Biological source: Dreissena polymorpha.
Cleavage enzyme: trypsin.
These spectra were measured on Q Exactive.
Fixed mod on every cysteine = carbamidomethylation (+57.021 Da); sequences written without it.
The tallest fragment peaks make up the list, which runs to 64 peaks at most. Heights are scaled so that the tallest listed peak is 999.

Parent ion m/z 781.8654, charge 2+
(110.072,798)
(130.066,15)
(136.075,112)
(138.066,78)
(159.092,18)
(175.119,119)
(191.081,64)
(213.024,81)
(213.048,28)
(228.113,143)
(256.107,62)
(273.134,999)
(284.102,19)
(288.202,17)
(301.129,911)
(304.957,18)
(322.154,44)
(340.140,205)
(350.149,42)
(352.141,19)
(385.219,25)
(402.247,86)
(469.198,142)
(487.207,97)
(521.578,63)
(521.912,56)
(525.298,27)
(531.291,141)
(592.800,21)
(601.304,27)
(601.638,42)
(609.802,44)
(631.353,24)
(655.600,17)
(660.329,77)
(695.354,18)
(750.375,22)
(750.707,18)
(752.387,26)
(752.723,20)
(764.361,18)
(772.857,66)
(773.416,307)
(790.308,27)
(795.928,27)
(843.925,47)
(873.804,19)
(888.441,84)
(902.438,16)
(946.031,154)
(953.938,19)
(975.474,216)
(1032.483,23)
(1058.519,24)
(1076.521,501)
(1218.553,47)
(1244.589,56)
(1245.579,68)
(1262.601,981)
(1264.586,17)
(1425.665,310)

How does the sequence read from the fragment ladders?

The neutral mass is 1561.716 Da for the 2+ precursor at m/z 781.8654.

Reading the y ions from the C-terminus, with water plus a proton (19.018) as the start:
y1 175.119: +156.101 = R
y2 288.202: +113.083 = L/I
y3 402.247: +114.045 = N
y4 531.291: +129.044 = E
y5 660.329: +129.038 = E
y6 773.416: +113.087 = L/I
y7 888.441: +115.025 = D
y8 975.474: +87.033 = S
y9 1076.521: +101.047 = T
y10 1262.601: +186.080 = W
y11 1425.665: +163.064 = Y
End of the y ladder to MH+: 137.06 = H

b series, read from the N-terminus, starting from a proton (1.007):
b2 301.129: +300.122 = a gap consistent with H + Y, or N + W
b3 487.207: +186.078 = W
b(n) 790.308: +303.101 = a gap of unknown composition

The match is the peptide HYWTSDIEENIR. Its calculated mass is 1561.716 Da. The ladders do not distinguish L from I.

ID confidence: almost certain, 99%
Peak labels: 175.119: y1, 288.202: y2, 402.247: y3, 531.291: y4, 660.329: y5, 773.416: y6, 888.441: y7, 975.474: y8, 1076.521: y9, 1262.601: y10, 1425.665: y11, 301.129: b2, 487.207: b3, 790.308: b6, 385.219: y3-NH3, 1058.519: y9-H2O, 1244.589: y10-H2O, 1245.579: y10-NH3, 469.198: b3-H2O, 273.134: a2, 772.857: parent-H2O(2+), 322.154: int YW-CO, 350.149: int YW, 110.072: Imm-H, 136.075: Imm-Y, 159.092: Imm-W